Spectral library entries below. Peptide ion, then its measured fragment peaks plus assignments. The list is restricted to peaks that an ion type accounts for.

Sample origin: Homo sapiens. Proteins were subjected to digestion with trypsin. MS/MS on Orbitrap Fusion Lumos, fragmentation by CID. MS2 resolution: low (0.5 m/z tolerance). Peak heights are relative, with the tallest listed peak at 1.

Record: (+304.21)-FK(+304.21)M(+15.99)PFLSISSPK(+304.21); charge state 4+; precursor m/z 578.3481
274.73|0.29 <y_2^2>
318.22|0.07 <y_3^2>
451.28|0.11 <y_1>
516.40|0.13 <b_3^2>
548.35|1.00 <y_2>
549.33|0.18 <y_2+i>
635.41|0.13 <y_3>
638.48|0.13 <b_5^2>
695.00|0.33 <b_6^2>
722.44|0.19 <y_4>
729.57|0.29 <b_7-H2O^2>
738.60|0.18 <b_7^2>
795.03|0.15 <b_8^2>
Estimated probability: 0.99

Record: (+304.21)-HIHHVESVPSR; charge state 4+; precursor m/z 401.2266
353.32|0.49 <b_6^3>
359.23|0.80 <y_3>
360.20|0.11 <y_3+i>
387.33|0.12 <y_7^2>
415.33|0.24 <b_4^2 or b_8^3>
464.93|0.08 <b_5^2>
527.44|1.00 <a_2>
529.40|0.16 <b_6^2>
545.32|0.13 <y_5>
572.92|0.47 <b_7^2>
613.54|0.22 <b_8-H2O^2>
622.23|0.08 <b_8^2>
Estimated probability: 0.95

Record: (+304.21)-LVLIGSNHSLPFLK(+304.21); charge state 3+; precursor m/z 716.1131
451.33|0.28 <y_1>
564.42|0.14 <y_2>
569.89|0.14 <b_8^2>
604.56|0.17 <b_9-H2O^2>
613.36|0.36 <b_9^2>
630.49|0.05 <b_3>
670.02|0.65 <b_10^2>
791.87|0.09 <b_12^2>
808.53|1.00 <y_4>
809.44|0.23 <y_4+i>
848.52|0.11 <b_13^2>
921.58|0.16 <y_5>
1001.63|0.06 <b_7>
1008.58|0.09 <y_6>
Estimated probability: 0.99

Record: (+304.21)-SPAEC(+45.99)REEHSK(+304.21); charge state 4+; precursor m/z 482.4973
338.19|0.04 <y_3^2>
392.34|0.04 <b_1>
402.79|0.14 <y_4^2>
413.69|0.31 <y_7^3>
451.29|0.16 <y_1>
452.13|0.04 <y_1+i>
463.99|0.34 <b_9^3>
478.07|1.00 <p-H2O^4>
538.38|0.22 <y_2>
539.33|0.05 <y_2+i>
562.51|0.29 <b_7^2>
626.92|0.25 <b_8^2>
689.39|0.16 <b_4>
695.49|0.13 <b_9^2>
Estimated probability: 0.98